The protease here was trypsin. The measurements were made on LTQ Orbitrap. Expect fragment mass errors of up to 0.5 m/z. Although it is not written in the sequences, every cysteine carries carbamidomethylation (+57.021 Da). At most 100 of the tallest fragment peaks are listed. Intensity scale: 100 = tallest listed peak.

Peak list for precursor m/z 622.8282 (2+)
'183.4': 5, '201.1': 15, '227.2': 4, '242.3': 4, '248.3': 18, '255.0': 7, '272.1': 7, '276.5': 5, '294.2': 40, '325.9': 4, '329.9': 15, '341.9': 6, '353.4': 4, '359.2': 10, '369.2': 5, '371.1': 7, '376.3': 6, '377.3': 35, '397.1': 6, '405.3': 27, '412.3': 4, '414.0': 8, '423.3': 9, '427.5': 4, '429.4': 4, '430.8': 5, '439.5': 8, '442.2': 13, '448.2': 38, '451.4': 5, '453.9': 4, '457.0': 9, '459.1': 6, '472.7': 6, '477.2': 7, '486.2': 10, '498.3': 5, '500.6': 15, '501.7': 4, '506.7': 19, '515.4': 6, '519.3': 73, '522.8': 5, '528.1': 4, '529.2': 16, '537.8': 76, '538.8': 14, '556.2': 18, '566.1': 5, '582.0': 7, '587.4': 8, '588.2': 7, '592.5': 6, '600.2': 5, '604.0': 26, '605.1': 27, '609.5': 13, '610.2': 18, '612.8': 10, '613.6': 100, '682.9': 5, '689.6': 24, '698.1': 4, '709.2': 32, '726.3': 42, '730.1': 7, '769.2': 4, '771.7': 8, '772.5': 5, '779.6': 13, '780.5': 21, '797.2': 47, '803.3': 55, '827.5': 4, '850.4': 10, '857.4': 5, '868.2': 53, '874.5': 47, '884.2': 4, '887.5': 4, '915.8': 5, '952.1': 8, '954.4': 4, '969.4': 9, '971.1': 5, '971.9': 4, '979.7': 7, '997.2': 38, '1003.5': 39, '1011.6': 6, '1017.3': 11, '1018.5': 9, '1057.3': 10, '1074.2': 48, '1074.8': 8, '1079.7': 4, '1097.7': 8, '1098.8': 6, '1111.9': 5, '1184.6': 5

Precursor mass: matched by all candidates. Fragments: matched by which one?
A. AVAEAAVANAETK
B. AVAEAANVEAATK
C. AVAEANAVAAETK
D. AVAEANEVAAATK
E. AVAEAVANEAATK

C, i.e. AVAEANAVAAETK. In terms of matched b and y ions, the counts are 18 for A, 14 for B, 20 for C, 14 for D and 15 for E.

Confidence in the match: near certain
Annotation: 613.6 p-H2O++; 537.8 y11++; 519.3 y5; 803.3 y8; 868.2 b10; 1074.2 y11; 797.2 b9; 874.5 y9; 726.3 b8; 1003.5 y10; 997.2 b11; 448.2 y4; 377.3 y3; 780.5 b9-NH3; 556.2 b6; 248.3 y2; 610.2 b7-NH3; 442.2 b5; 359.2 y3-H2O; 850.4 b10-H2O; 969.4 a11; 587.4 y12++; 371.1 b4; 600.2 y6-H2O; 857.4 y9-NH3; 242.3 b3